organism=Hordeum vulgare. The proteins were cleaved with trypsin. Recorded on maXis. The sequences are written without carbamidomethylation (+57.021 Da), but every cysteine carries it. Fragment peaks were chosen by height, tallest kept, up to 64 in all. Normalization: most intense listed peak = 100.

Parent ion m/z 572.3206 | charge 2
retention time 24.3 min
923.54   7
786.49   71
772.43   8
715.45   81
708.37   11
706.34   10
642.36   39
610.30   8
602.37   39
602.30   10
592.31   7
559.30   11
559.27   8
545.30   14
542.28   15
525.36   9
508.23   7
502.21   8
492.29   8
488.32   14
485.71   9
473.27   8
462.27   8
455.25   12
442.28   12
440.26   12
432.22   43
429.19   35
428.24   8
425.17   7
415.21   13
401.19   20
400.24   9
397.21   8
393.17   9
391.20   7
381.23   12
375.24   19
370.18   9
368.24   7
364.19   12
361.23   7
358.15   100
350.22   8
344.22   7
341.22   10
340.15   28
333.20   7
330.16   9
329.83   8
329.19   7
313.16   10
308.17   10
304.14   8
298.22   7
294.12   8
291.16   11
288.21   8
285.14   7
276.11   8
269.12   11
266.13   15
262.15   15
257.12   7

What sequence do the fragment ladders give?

The precursor at m/z 572.3206 with charge 2+ has a neutral mass of 1142.627 Da.

Here is the y series, read from the C-terminus and starting from water plus a proton (19.018):
y2 262.15: +243.13 = tentatively D + K, or R + S, order unknown
y3 375.24: +113.09 = L/I
y4 488.32: +113.08 = L/I
y5 602.37: +114.05 = N
y6 715.45: +113.08 = L/I
y7 786.49: +71.04 = A
y8 923.54: +137.05 = H
From: last y ion; to: whole peptide (MH+); difference: 220.09 = tentatively G + Y, order unknown

Start at 1.007 (a proton) and follow the b series from the N-terminus:
b? 358.15: +357.14 = unidentified residues
b? 429.19: +71.04 = A
b? 542.28: +113.09 = L/I

From these steps alone: [220.09]HALNLL[243.13]. L = Leu or Ile.

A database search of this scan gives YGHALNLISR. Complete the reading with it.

220.09 Da is YG, whose residues add up to 220.085.
243.13 Da is SR, whose residues add up to 243.133.
Its calculated mass is 1142.620 Da, and the precursor gives 1142.627.

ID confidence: almost certain, 99%
Peak identities:
mz,ion
262.15,y2
266.13,internal GHA
330.16,a3
341.22,internal LNL
358.15,b3
375.24,y3
401.19,a4
429.19,b4
462.27,y8^2+
488.32,y4
542.28,b5
602.37,y5
715.45,y6
786.49,y7
923.54,y8